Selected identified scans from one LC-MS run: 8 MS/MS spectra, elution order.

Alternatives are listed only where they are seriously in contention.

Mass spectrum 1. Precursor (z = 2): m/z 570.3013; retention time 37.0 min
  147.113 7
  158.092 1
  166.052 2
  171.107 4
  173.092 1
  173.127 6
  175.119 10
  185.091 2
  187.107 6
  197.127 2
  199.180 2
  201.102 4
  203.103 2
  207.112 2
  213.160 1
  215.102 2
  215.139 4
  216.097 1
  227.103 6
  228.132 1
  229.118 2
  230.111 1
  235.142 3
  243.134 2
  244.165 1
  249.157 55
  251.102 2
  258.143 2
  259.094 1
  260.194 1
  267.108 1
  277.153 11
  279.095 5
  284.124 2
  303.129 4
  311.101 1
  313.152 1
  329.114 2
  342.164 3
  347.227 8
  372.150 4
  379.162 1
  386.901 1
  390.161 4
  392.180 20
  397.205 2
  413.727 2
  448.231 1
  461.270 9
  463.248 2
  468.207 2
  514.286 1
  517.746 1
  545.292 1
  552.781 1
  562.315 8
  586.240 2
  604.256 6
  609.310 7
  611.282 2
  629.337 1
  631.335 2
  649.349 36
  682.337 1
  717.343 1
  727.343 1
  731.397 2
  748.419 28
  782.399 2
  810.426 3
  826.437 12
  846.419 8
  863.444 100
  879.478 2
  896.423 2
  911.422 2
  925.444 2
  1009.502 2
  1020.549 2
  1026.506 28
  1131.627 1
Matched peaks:
* 147.113 = y_1 +K
* 260.194 = y_2 +L
* 347.227 = y_3 +S
* 461.270 = y_4 +N
* 562.315 = y_5 +T
* 649.349 = y_6 +S
* 748.419 = y_7 +V
* 863.444 = y_8 +D
* 1026.506 = y_9 +Y
* 277.153 = b_2 +LY
* 392.180 = b_3 +D
* 545.292 = y_5-NH3
* 631.335 = y_6-H2O
* 731.397 = y_7-NH3
* 846.419 = y_8-NH3
* 249.157 = a_2
* 187.107 = int VS
* 215.102 = int DV
* 216.097 = int TN
* 251.102 = int YD-CO
* 279.095 = int YD
* 303.129 = int STN
* 390.161 = int STNS
Rank 1: LYDVSTNSLK
Assignment confidence: near certain, 99%
Could also be: none found
Error: +0.9 ppm; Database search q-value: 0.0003; Observed mass: 1138.588 Da; Order not shown by the fragments: none

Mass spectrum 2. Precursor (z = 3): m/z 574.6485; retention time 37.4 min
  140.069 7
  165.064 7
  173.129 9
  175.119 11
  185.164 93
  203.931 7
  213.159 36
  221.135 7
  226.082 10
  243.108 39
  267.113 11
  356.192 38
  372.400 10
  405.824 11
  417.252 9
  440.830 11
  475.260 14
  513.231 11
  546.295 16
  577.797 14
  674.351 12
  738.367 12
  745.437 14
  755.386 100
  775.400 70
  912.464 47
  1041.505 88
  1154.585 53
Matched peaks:
* 175.119 = y_1 +R
* 475.260 = y_4 +QAT
* 546.295 = y_5 +A
* 674.351 = y_6 +Q
* 775.400 = y_7 +T
* 912.464 = y_8 +H
* 1041.505 = y_9 +E
* 1154.585 = y_10 +L
* 577.797 = y_10++
* 755.386 = y_13++ +NQL
* 213.159 = b_2 +LV
* 185.164 = a_2
* 243.108 = int NQ
* 356.192 = int NQL
Rank 1: LVNQLLEHTQAQATR
Assignment confidence: near certain, 99%
Could also be: none found
Error: +1.0 ppm; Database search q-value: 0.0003; Observed mass: 1720.924 Da; Order not shown by the fragments: L1-V2, N3-L5, Q12-T14

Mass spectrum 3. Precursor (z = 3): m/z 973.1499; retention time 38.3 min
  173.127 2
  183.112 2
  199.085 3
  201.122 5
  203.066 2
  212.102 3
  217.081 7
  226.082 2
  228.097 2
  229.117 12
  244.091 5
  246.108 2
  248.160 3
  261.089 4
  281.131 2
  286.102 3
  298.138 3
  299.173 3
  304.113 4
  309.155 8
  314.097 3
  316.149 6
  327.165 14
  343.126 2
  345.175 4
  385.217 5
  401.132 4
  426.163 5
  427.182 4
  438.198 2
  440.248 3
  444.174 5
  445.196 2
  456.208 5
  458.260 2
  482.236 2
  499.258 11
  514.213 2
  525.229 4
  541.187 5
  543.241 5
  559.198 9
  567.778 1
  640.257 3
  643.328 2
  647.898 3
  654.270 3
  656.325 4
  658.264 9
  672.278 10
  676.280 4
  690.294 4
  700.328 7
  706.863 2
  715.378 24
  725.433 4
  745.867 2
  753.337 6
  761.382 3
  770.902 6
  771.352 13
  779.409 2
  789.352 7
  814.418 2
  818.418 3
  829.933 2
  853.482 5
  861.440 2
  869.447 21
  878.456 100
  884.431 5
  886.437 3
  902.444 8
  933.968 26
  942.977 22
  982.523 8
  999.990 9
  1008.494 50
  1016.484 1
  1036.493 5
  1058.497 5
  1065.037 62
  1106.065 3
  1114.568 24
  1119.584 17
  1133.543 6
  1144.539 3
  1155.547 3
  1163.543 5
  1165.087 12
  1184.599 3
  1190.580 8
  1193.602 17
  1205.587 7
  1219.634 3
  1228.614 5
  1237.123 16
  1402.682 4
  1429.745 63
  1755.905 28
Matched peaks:
* 248.160 = y_2 +TK
* 385.217 = y_3 +H
* 499.258 = y_4 +N
* 725.433 = y_6 +LI
* 853.482 = y_7 +Q
* 982.523 = y_8 +E
* 1119.584 = y_9 +H
* 1429.745 = y_12 +PNV
* 715.378 = y_12++
* 779.409 = y_13++ +Q
* 829.933 = y_14++ +T
* 1755.905 = y_15 +P
* 878.456 = y_15++
* 942.977 = y_16++ +E
* 1008.494 = y_17++ +M
* 1065.037 = y_18++ +I
* 1114.568 = y_19++ +V
* 1165.087 = y_20++ +T
* 1193.602 = y_21++ +G
* 1237.123 = y_22++ +S
* 1402.682 = y_25++ +DSE
* 229.117 = b_2 +ID
* 316.149 = b_3 +S
* 445.196 = b_4 +E
* 690.294 = b_7 +SGT
* 789.352 = b_8 +V
* 902.444 = b_9 +I
* 482.236 = y_4-NH3
* 706.863 = y_12-NH3++
* 770.902 = y_13-NH3++
* 869.447 = y_15-H2O++
* 933.968 = y_16-H2O++
* 999.990 = y_17-NH3++
* 1106.065 = y_19-NH3++
* 1184.599 = y_21-H2O++
* 1228.614 = y_22-NH3++
* 298.138 = b_3-H2O
* 427.182 = b_4-H2O
* 514.213 = b_5-H2O
* 672.278 = b_7-H2O
* 771.352 = b_8-H2O
* 884.431 = b_9-H2O
* 1144.539 = b_21-H2O++
* 201.122 = a_2
* 203.066 = int DS
* 212.102 = int PN
* 217.081 = int SE
* 228.097 = int SGT-H2O
* 246.108 = int SGT
* 261.089 = int ME
* 286.102 = int SES-H2O
* 304.113 = int SES
* 309.155 = int PTQ-H2O
* 327.165 = int PTQ
* 345.175 = int SGTV
* 456.208 = int EPTQ
Rank 1: IDSESGTVIMEPTQPNVHEQLINHTK
Assignment confidence: near certain, 99%
Could also be: none found
Error: -0.3 ppm; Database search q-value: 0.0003; Observed mass: 2916.428 Da; Order not shown by the fragments: P15-V17, T25-K26

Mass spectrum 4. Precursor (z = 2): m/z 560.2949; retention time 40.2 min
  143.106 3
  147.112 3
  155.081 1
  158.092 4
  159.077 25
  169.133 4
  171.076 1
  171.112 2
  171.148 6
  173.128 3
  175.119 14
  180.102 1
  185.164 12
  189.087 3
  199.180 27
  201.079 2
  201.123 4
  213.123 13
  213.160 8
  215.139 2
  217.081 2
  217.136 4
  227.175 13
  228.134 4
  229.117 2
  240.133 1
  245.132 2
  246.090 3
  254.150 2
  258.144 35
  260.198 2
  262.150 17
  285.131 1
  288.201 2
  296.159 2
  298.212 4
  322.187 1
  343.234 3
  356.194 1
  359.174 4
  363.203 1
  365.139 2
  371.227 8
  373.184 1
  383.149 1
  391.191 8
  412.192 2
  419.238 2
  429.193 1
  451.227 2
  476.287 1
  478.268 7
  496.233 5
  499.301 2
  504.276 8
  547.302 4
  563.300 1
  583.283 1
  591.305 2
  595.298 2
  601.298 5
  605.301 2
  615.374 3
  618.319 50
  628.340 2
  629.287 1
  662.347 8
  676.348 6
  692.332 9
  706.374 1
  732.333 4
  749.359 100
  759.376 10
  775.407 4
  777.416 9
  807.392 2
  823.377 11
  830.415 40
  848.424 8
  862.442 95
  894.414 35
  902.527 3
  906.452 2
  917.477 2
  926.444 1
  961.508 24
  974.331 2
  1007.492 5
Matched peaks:
* 175.119 = y_1 +R
* 262.150 = y_2 +S
* 391.191 = y_3 +E
* 504.276 = y_4 +L
* 618.319 = y_5 +N
* 749.359 = y_6 +M
* 862.442 = y_7 +L
* 961.508 = y_8 +V
* 159.077 = b_2 +SA
* 258.144 = b_3 +V
* 371.227 = b_4 +L
* 158.092 = y_1-NH3
* 373.184 = y_3-H2O
* 732.333 = y_6-NH3
* 240.133 = b_3-H2O
* 343.234 = a_4
* 171.112 = int AV
* 185.164 = int VL-CO
* 189.087 = int ES-CO
* 213.160 = int VL
* 217.081 = int ES
* 217.136 = int LM-CO
* 228.134 = int NL
* 245.132 = int LM
* 246.090 = int MN
* 359.174 = int LMN
Rank 1: SAVLMNLESR
Assignment confidence: near certain, 99%
Could also be: none found
Error: -0.1 ppm; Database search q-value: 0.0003; Observed mass: 1118.575 Da; Order not shown by the fragments: S1-A2
Likely co-fragmented peptide: LLAMEQM[+15.9949]LR [z=2] - b_2 227.175, y_2 288.201, b_3 298.212, y_5 692.332, y_6 823.377, y_7 894.414, y_8 1007.492

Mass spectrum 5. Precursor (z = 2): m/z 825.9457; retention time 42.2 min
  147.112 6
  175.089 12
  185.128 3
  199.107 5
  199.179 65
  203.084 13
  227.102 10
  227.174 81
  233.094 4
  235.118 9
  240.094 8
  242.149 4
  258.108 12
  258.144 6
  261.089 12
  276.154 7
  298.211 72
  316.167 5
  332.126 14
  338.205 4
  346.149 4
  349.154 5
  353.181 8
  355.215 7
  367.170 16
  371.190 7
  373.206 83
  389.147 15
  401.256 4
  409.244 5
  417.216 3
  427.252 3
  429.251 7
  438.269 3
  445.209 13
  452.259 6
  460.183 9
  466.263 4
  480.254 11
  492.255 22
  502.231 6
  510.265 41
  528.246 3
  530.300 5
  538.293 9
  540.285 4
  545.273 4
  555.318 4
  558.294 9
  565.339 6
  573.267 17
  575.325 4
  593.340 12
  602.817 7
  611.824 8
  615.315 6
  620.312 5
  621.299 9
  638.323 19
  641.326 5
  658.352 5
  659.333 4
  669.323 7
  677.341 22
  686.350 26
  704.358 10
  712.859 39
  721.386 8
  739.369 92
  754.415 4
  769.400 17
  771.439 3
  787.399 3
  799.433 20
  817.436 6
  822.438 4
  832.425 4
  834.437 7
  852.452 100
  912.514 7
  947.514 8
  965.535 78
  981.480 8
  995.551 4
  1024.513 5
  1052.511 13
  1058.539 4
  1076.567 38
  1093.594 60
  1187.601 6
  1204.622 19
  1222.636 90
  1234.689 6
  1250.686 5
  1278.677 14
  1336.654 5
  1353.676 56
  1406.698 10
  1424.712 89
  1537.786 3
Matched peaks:
* 147.112 = y_1 +K
* 276.154 = y_2 +E
* 373.206 = y_3 +P
* 510.265 = y_4 +H
* 638.323 = y_5 +Q
* 739.369 = y_6 +T
* 852.452 = y_7 +L
* 965.535 = y_8 +L
* 1093.594 = y_9 +Q
* 1222.636 = y_10 +E
* 611.824 = y_10++
* 1353.676 = y_11 +M
* 677.341 = y_11++
* 1424.712 = y_12 +A
* 712.859 = y_12++
* 1537.786 = y_13 +L
* 769.400 = y_13++
* 227.174 = b_2 +LL
* 298.211 = b_3 +A
* 429.251 = b_4 +M
* 558.294 = b_5 +E
* 686.350 = b_6 +Q
* 799.433 = b_7 +L
* 912.514 = b_8 +L
* 1278.677 = b_11 +TQH
* 258.144 = y_2-H2O
* 492.255 = y_4-H2O
* 620.312 = y_5-H2O
* 621.299 = y_5-NH3
* 834.437 = y_7-H2O
* 1076.567 = y_9-NH3
* 538.293 = y_9-H2O++
* 1204.622 = y_10-H2O
* 602.817 = y_10-H2O++
* 1336.654 = y_11-NH3
* 1406.698 = y_12-H2O
* 540.285 = b_5-H2O
* 669.323 = b_6-NH3
* 995.551 = b_9-H2O
* 199.179 = a_2
* 401.256 = a_4
* 530.300 = a_5
* 658.352 = a_6
* 771.439 = a_7
* 1250.686 = a_11
* 817.436 = prec-NH3++
* 175.089 = int AM-CO
* 185.128 = int LA
* 199.107 = int PE-CO
* 203.084 = int AM
* 227.102 = int PE
* 233.094 = int ME-CO
* 235.118 = int HP
* 240.094 = int EQ-H2O
* 242.149 = int QL
* 258.108 = int EQ
* 261.089 = int ME
* 316.167 = int LAM
* 332.126 = int AME
* 353.181 = int EQL-H2O
* 367.170 = int TQH
* 371.190 = int EQL
* 389.147 = int MEQ
* 445.209 = int LAME
* 460.183 = int AMEQ
* 480.254 = int LTQH
* 502.231 = int MEQL
Rank 1: LLAMEQLLTQHPEK
Assignment confidence: near certain, 99%
Could also be: none found
Error: -2.6 ppm; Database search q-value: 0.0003; Observed mass: 1649.877 Da; Order not shown by the fragments: none

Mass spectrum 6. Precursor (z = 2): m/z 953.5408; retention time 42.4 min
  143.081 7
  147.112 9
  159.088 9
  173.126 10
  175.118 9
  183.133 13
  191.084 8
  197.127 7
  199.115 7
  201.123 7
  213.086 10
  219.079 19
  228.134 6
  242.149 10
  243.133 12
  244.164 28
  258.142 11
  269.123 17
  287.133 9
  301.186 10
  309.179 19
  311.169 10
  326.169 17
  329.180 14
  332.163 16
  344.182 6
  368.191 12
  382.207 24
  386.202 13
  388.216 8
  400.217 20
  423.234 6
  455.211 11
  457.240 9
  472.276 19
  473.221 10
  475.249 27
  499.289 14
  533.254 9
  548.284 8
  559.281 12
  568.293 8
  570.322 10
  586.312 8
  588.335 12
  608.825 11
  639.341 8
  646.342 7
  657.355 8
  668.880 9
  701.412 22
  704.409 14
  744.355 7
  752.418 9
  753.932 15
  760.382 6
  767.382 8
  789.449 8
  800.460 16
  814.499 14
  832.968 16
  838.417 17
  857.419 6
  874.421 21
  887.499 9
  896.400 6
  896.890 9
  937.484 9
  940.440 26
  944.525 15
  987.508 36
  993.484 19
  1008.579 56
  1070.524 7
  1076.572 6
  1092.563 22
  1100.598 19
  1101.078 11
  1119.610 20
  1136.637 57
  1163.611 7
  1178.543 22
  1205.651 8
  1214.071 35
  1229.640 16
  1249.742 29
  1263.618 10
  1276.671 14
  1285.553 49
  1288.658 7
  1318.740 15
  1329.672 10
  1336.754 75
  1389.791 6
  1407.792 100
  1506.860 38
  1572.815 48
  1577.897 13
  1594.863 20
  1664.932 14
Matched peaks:
* 147.112 = y_1 +K
* 244.164 = y_2 +P
* 301.186 = y_3 +G
* 388.216 = y_4 +S
* 475.249 = y_5 +S
* 588.335 = y_6 +I
* 701.412 = y_7 +L
* 814.499 = y_8 +L
* 1008.579 = y_10 +GH
* 1136.637 = y_11 +Q
* 1336.754 = y_13 +SI
* 668.880 = y_13++
* 1407.792 = y_14 +A
* 1506.860 = y_15 +V
* 753.932 = y_15++
* 1577.897 = y_16 +A
* 789.449 = y_16++
* 1664.932 = y_17 +S
* 832.968 = y_17++
* 242.149 = b_3 +GAI
* 329.180 = b_4 +S
* 400.217 = b_5 +A
* 499.289 = b_6 +V
* 570.322 = b_7 +A
* 657.355 = b_8 +S
* 1205.651 = b_13
* 1318.740 = b_14 +L
* 457.240 = y_5-H2O
* 1119.610 = y_11-NH3
* 1389.791 = y_14-H2O
* 311.169 = b_4-H2O
* 382.207 = b_5-H2O
* 639.341 = b_8-H2O
* 944.525 = prec-H2O++
* 173.126 = int IS-CO
* 201.123 = int IS
* 258.142 = int SAV
* 386.202 = int SIQG
Rank 1: GAISAVASIQGHLLISSGPK
Assignment confidence: near certain, 99%
Could also be: none found
Error: -0.7 ppm; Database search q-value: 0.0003; Observed mass: 1905.067 Da; Order not shown by the fragments: G1-I3, G11-H12

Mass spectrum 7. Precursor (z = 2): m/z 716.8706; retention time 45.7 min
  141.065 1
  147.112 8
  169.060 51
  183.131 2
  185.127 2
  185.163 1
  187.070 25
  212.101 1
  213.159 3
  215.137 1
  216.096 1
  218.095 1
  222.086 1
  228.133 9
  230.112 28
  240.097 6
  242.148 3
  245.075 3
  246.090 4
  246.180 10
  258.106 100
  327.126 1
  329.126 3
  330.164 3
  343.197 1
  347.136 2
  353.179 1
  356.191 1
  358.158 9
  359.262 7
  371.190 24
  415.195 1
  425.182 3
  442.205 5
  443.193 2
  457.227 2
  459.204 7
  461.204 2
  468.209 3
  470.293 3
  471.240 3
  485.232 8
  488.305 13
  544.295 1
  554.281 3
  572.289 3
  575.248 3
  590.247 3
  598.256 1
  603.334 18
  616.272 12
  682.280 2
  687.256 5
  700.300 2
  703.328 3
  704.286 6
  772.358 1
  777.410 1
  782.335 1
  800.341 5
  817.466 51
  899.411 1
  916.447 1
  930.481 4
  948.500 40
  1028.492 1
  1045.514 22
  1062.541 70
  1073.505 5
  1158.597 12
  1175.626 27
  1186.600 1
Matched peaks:
* 147.112 = y_1 +K
* 246.180 = y_2 +V
* 359.262 = y_3 +I
* 488.305 = y_4 +E
* 603.334 = y_5 +D
* 817.466 = y_7 +TL
* 948.500 = y_8 +M
* 1062.541 = y_9 +N
* 1175.626 = y_10 +L
* 187.070 = b_2 +[+42.0106]-SG
* 258.106 = b_3 +A
* 371.190 = b_4 +L
* 485.232 = b_5 +N
* 616.272 = b_6 +M
* 470.293 = y_4-H2O
* 1045.514 = y_9-NH3
* 1158.597 = y_10-NH3
* 169.060 = b_2-H2O
* 240.097 = b_3-H2O
* 353.179 = b_4-H2O
* 468.209 = b_5-NH3
* 598.256 = b_6-H2O
* 230.112 = a_3
* 343.197 = a_4
* 185.127 = int AL
* 185.163 = int IV-CO
* 213.159 = int IV
* 215.137 = int TL
* 218.095 = int NM-CO
* 228.133 = int LN
* 242.148 = int GAL
* 245.075 = int DE
* 246.090 = int NM
* 329.126 = int NMT-H2O
* 330.164 = int TLD
* 347.136 = int NMT
* 356.191 = int GALN
* 358.158 = int LDE
* 457.227 = int DEIV
* 459.204 = int TLDE
* 461.204 = int MTLD
* 471.240 = int LDEI
Rank 1: [+42.0106]-SGALNMTLDEIVK
Assignment confidence: near certain, 99%
Could also be: none found
Error: -0.9 ppm; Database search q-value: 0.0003; Observed mass: 1431.727 Da; Order not shown by the fragments: S1-G2, T7-L8

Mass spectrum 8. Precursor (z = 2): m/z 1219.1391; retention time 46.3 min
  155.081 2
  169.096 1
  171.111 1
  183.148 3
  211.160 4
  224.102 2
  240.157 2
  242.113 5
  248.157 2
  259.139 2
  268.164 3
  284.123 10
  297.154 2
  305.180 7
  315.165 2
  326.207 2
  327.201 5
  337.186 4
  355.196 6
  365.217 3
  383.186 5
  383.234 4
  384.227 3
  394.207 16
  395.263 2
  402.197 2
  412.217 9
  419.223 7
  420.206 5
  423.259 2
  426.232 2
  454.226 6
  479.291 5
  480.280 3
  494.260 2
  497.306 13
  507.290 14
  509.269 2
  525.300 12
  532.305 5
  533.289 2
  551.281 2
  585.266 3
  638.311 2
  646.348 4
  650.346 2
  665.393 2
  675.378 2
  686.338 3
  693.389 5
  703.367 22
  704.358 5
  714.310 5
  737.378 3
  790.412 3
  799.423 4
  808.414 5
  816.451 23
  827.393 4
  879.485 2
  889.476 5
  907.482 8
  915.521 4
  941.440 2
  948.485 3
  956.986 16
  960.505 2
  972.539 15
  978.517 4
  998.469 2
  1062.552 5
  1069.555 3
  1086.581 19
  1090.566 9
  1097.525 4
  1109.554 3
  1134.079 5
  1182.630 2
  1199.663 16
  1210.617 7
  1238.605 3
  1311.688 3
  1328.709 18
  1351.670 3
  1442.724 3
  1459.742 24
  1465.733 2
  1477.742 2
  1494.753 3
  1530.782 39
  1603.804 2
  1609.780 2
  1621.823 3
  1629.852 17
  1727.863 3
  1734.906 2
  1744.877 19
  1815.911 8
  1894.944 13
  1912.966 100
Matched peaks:
* 248.157 = y_2 +TK
* 305.180 = y_3 +G
* 419.223 = y_4 +N
* 532.305 = y_5 +L
* 646.348 = y_6 +N
* 703.367 = y_7 +G
* 816.451 = y_8 +L
* 915.521 = y_9 +V
* 972.539 = y_10 +G
* 1086.581 = y_11 +N
* 1199.663 = y_12 +L
* 1328.709 = y_13 +E
* 1459.742 = y_14 +M
* 1530.782 = y_15 +A
* 1629.852 = y_16 +V
* 1744.877 = y_17 +D
* 1815.911 = y_18 +A
* 1912.966 = y_19 +P
* 956.986 = y_19++
* 1090.566 = y_22++ +GPL
* 1134.079 = y_23++ +S
* 171.111 = b_2 +GL
* 315.165 = b_4 +SG
* 412.217 = b_5 +P
* 525.300 = b_6 +L
* 693.389 = b_8 +PA
* 808.414 = b_9 +D
* 907.482 = b_10 +V
* 978.517 = b_11 +A
* 1109.554 = b_12 +M
* 1238.605 = b_13 +E
* 1351.670 = b_14 +L
* 1465.733 = b_15 +N
* 1621.823 = b_17 +GV
* 1734.906 = b_18 +L
* 402.197 = y_4-NH3
* 686.338 = y_7-NH3
* 799.423 = y_8-NH3
* 1069.555 = y_11-NH3
* 1182.630 = y_12-NH3
* 1311.688 = y_13-NH3
* 1442.724 = y_14-NH3
* 1727.863 = y_17-NH3
* 1894.944 = y_19-H2O
* 948.485 = y_19-NH3++
* 297.154 = b_4-H2O
* 394.207 = b_5-H2O
* 507.290 = b_6-H2O
* 675.378 = b_8-H2O
* 790.412 = b_9-H2O
* 889.476 = b_10-H2O
* 960.505 = b_11-H2O
* 1603.804 = b_17-H2O
* 497.306 = a_6
* 665.393 = a_8
* 879.485 = a_10
* 1210.617 = prec-NH3++
* 155.081 = int GP
* 169.096 = int PA
* 224.102 = int SGP-H2O
* 242.113 = int SGP
* 268.164 = int GPL
* 284.123 = int PAD
* 327.201 = int GVLG
* 355.196 = int LSGP
* 365.217 = int GPLP
* 454.226 = int PADVA
* 494.260 = int PLPAD
* 585.266 = int PADVAM
Rank 1: GLSGPLPADVAMELNGVLGNLNGTK
Assignment confidence: near certain, 99%
Could also be: none found
Error: -1.9 ppm; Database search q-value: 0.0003; Observed mass: 2436.264 Da; Order not shown by the fragments: G1-L2, T24-K25

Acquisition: Source species: Arabidopsis thaliana. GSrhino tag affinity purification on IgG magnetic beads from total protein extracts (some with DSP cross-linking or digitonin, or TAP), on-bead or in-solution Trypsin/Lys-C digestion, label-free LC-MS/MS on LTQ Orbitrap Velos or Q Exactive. The sample was digested using trypsin.